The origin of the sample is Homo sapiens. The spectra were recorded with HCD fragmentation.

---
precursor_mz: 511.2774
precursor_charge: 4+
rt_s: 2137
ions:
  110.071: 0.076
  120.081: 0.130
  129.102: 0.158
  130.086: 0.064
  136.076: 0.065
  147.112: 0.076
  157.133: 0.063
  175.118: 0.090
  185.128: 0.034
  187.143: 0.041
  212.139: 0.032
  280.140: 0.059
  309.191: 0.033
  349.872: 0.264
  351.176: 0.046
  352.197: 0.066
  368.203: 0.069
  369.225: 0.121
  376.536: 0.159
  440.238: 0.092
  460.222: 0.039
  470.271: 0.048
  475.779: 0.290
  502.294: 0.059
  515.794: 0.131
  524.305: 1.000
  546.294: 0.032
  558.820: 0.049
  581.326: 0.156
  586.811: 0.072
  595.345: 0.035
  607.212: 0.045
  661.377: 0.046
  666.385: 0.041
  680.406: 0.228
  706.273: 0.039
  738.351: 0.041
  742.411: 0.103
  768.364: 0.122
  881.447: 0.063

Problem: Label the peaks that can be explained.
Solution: y1 +R at 175.12; y3 +PP at 369.23; y4 +T at 470.27; y6 +PI at 680.41; y9^2+ +GGR at 475.78; y10^2+ +P at 524.31; y10^3+ at 349.87; y11^2+ +N at 581.33; y13^2+ +GL at 666.39; b7 at 768.36; b8 +L at 881.45; y3-NH3 at 352.20; y10-NH3^2+ at 515.79; b4-NH3 at 460.22; int PGGR at 368.20; imm F at 120.08; imm Y at 136.08

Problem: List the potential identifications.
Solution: KYGQFSGLNPGGRPITPPR
Conf.: 99%

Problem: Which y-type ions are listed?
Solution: y1, y3, y4, y6, y9, y10, y11 and y13.